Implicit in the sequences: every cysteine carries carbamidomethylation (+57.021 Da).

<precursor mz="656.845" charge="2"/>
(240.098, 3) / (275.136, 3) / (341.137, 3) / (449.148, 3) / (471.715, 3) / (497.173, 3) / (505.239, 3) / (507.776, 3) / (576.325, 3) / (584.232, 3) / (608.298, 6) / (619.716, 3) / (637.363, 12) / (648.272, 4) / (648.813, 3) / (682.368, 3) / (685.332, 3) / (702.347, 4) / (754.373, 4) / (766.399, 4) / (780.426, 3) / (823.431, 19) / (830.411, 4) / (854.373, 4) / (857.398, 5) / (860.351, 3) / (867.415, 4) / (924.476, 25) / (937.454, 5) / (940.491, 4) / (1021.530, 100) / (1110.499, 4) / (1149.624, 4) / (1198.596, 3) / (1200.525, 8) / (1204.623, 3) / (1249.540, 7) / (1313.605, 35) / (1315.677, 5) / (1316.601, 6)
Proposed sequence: YKPTGEYVTVR, 0.99
Chemical formula: C60H93N15O18
Bonds covered: 6 of 10
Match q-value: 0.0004
Species: Mus musculus
Measured neutral mass: 1311.675 Da
Fragment assignments:
ion	m/z
y5	637.363
y6	766.399
y7	823.431
y8	924.476
y9	1021.530
y10	1149.624
b2-17	275.136

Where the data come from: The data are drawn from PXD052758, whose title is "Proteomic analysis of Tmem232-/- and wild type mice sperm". The sample analysed here came from Mus musculus. The sample: material: sperm from caudal epididymis; time: 8 weeks old; multiplexed genotypes: Tmem232 knockout and wild type. Enzymatic digestion was performed using trypsin. Acquisition was done on timsTOF Pro. The peak lists were processed by MaxQuant, which moves fragments of known charge to their 1+ m/z.